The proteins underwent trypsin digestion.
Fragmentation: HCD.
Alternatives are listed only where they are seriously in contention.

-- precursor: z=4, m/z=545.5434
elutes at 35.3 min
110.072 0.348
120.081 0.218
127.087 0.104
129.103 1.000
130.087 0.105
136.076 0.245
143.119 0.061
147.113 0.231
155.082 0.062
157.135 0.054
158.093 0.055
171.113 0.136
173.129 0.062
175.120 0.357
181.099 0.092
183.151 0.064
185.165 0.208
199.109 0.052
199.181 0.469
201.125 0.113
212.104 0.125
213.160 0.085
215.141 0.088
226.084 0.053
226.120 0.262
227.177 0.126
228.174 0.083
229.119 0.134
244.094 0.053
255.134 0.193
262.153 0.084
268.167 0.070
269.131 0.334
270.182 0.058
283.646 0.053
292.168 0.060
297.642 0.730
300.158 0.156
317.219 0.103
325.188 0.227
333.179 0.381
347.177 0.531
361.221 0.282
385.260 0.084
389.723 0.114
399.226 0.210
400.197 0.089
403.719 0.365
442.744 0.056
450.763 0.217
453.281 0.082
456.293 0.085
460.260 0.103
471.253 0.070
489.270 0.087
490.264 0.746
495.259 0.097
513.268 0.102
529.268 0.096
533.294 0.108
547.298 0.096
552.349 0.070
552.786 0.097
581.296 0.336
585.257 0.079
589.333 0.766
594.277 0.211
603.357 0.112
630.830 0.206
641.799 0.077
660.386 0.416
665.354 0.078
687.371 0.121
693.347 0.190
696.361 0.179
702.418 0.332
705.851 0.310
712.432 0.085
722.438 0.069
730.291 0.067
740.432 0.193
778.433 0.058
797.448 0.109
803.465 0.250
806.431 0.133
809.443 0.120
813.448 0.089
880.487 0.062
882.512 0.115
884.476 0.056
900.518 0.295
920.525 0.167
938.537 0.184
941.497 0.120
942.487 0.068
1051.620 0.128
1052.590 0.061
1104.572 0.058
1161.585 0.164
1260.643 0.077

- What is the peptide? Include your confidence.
  1. RQDHGVLLVGYGSHGFAPIR | 99%

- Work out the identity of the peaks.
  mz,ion
110.072,imm(H)
120.081,imm(F)
136.076,imm(Y)
158.093,y1-NH3
175.120,y1
269.131,b4²⁺
270.182,int. GVL
297.642,b5²⁺
347.177,b6²⁺
385.260,y3
399.226,y7²⁺
400.197,b3
403.719,b7²⁺
442.744,y8²⁺
456.293,y4
460.260,b8²⁺
471.253,y9²⁺
552.786,y10²⁺
581.296,y11²⁺
594.277,b5
630.830,y12²⁺
660.386,y6
665.354,a6
687.371,y13²⁺
693.347,b6
778.433,a7
797.448,y7
806.431,b7
813.448,y16-NH3²⁺
884.476,y8
941.497,y9
1104.572,y10
1161.585,y11
1260.643,y12

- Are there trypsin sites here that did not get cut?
  1 (after R1).

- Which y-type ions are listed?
  y1, y3, y4, y6, y7, y8, y9, y10, y11, y12 and y13.

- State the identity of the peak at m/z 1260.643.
  For m/z 1260.643, the assignment is y12: the last 12 residues (VGYGSHGFAPIR), charge 1+.